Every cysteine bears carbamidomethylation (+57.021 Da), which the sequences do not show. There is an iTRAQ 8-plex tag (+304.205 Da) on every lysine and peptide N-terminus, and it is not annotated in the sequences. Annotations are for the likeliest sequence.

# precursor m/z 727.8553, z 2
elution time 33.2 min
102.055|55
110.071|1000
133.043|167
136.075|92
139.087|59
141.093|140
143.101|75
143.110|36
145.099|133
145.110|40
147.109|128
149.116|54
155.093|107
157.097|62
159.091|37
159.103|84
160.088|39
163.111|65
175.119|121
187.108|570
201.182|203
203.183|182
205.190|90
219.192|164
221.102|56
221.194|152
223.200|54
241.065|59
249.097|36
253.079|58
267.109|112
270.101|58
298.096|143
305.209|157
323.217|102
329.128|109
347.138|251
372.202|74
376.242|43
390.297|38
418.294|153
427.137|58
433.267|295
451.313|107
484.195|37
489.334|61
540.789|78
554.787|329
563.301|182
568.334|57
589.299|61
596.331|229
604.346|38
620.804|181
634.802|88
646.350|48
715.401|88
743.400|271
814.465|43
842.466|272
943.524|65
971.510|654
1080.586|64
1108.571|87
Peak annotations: y2 +PA at 187.108, y3 +C at 347.138, y4 +H at 484.195, b1 +Q at 433.267, b2 +Y at 596.331, b3 +F at 743.400, b4 +V at 842.466, b5 +E at 971.510, b6 +H at 1108.571, b6^2 at 554.787, b7^2 +C at 634.802, y3-H2O at 329.128, a2 at 568.334, a3 at 715.401, int EH-H2O at 249.097, int EH at 267.109, int HC-CO at 270.101, int HC at 298.096, int EHC at 427.137, Imm-E at 102.055, Imm-H at 110.071, Imm-C(cam) at 133.043, Imm-Y at 136.075, cleaved tag at 305.209
Best hit: QYFVEHCPA
Match confidence: secure, 99%
Mods: only the fixed ones; Elemental formula: C59[13C]7H95N16[15N]O18S; Calculated mass: 1453.6967 Da; Share of listed intensity explained: 60%; Species: Penaeus vannamei; Neutral mass: 1453.696 Da; Specificity: one end was not made by the enzyme; Stretches of unproven order: P8-A9

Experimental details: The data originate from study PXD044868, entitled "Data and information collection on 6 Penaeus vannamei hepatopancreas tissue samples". This sample is of Penaeus vannamei origin. Recorded for this sample: material: hepatopancreas; treatment: white spot syndrome virus infection; time: 12 h post infection. Digestion protease: trypsin. Acquisition instrument: Q Exactive HF.